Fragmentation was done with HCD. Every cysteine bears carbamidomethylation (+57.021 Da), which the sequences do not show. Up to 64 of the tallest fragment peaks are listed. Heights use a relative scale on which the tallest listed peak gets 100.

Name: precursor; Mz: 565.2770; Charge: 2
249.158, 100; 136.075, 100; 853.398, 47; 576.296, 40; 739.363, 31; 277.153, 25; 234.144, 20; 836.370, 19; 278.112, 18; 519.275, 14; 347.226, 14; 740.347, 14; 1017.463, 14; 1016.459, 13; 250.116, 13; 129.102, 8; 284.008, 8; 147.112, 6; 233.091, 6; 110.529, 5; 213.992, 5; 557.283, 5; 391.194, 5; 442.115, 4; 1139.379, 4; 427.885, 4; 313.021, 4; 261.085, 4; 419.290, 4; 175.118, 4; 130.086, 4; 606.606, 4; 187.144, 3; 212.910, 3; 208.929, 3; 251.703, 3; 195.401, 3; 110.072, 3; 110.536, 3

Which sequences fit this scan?
- IYNYGGDISK, almost certain, 99%

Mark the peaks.
  129.10 y(1)-18
  130.09 y(1)-17
  136.08 imm. Y
  147.11 y(1)
  234.14 y(2)
  249.16 a(2)
  250.12 internal-YN-28
  277.15 b(2)
  278.11 internal-YN
  347.23 y(3)
  391.19 b(3)
  519.28 y(5)
  576.30 y(6)
  739.36 y(7)
  836.37 y(8)-17
  853.40 y(8)
  1016.46 y(9)
  1017.46 y(9) M+1

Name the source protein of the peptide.
Protein MFI (MFI, Q8NCR3), residues 273 to 282.